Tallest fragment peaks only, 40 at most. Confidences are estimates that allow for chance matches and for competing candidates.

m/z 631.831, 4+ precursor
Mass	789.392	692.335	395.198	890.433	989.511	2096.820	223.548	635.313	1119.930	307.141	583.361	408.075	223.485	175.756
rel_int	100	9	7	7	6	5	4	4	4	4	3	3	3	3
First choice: QAKEHGMKTPVSLQVTPGSEMIR (0.60); alternatively other (0.40)
Observed mass: 2523.295 Da
Matched peaks:
m/z 789.392: y7+
m/z 692.335: y6+
m/z 395.198: y7++
m/z 890.433: y8+
m/z 989.511: y9+
m/z 635.313: y5+

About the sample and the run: The sample derives from Nitrososphaera viennensis EN76. Recorded for this sample: strain: EN76; material: cells; treatment: copper limitation (TETA chelator); time: 13 days; extract: TRIzol protein extract. The peptides result from digestion with trypsin. Source instrument: Q Exactive Plus. Fragments with a clear isotope pattern were recalculated as singly charged ions.